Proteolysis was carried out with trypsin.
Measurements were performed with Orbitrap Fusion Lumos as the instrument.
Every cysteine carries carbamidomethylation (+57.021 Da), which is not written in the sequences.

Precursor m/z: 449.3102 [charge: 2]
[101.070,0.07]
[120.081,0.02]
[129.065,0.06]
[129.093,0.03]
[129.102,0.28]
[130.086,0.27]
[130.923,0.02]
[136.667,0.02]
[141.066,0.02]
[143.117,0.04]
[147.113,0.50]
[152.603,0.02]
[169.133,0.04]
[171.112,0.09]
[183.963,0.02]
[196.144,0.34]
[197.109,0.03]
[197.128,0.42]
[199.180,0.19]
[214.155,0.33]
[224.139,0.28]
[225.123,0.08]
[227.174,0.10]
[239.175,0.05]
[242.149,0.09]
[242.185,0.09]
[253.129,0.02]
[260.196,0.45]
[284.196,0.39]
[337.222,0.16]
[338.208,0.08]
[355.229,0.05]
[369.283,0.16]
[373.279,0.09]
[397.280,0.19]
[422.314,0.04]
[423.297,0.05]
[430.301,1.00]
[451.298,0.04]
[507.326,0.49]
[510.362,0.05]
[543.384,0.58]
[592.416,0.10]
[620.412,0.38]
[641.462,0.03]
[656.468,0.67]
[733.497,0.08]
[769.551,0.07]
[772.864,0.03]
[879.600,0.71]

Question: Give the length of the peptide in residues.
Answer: Residues: 8.

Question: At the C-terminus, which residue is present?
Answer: Lysine [K].

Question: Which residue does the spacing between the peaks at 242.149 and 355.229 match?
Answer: The distance between the peaks is 113.080, which fits the residue mass of leucine or isoleucine (L/I), 113.084.

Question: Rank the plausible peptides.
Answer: QLLIGLLK (firm)

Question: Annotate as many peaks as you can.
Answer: [(147.113, "y1"), (260.196, "y2"), (373.279, "y3"), (430.301, "y4"), (543.384, "y5"), (656.468, "y6"), (769.551, "y7"), (242.149, "b2"), (355.229, "b3"), (129.102, "y1-H2O"), (130.086, "y1-NH3"), (242.185, "y2-H2O"), (224.139, "b2-H2O"), (225.123, "b2-NH3"), (337.222, "b3-H2O"), (338.208, "b3-NH3"), (507.326, "b5-H2O"), (620.412, "b6-H2O"), (733.497, "b7-H2O"), (101.070, "a1"), (214.155, "a2"), (143.117, "internal-IG-CO"), (171.112, "internal-IG"), (199.180, "internal-LL-CO"), (227.174, "internal-LL"), (284.196, "internal-LIG"), (397.280, "internal-LLIG")]

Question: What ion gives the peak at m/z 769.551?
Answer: The ion y7 accounts for m/z 769.551: the last 7 residues (LLIGLLK), charge 1+.

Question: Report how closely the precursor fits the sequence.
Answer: Against the calculated m/z of 449.3102, the error is 0.0 ppm.